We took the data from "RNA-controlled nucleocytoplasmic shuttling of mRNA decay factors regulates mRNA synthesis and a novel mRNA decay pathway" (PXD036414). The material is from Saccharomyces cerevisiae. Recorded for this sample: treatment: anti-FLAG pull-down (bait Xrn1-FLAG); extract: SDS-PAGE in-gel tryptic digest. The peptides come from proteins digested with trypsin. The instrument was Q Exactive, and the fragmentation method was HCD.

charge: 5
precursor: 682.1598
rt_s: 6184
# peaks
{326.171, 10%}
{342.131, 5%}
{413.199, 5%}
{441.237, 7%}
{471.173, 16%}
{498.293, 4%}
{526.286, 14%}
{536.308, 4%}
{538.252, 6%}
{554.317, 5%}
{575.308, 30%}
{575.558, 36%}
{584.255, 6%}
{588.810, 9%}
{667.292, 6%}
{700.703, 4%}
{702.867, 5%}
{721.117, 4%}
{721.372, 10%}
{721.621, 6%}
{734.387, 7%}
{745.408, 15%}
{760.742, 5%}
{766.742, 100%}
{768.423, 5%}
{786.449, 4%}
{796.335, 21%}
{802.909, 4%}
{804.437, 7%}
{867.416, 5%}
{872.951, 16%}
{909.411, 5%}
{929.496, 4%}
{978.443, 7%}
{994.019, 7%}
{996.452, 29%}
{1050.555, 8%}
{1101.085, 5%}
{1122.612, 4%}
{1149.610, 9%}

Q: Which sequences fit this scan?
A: LSPDLPDEEIPTLELPKDLDM(ox)KDHLEFLK
Certainty: 0.90

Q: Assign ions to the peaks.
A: 536.308 (y4); 786.449 (y6); 588.810 (y9^2); 702.867 (y11^2); 872.951 (y14^2); 929.496 (y15^2); 994.019 (y16^2); 1050.555 (y17^2); 700.703 (y17^3); 1101.085 (y18^2); 734.387 (y18^3); 1149.610 (y19^2); 766.742 (y19^3); 804.437 (y20^3); 413.199 (b4); 526.286 (b5); 867.416 (b8); 996.452 (b9); 978.443 (b9-H2O); 498.293 (a5); 326.171 (int(PDL)); 342.131 (int(PDE)); 441.237 (int(EIPT)); 471.173 (int(PDEE)); 538.252 (int(PDLPD)); 554.317 (int(PTLEL)); 584.255 (int(PDEEI)); 667.292 (int(PDLPDE))

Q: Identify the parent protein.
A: 5'-3' exoribonuclease 1 (XRN1, P22147), residues 406 to 434.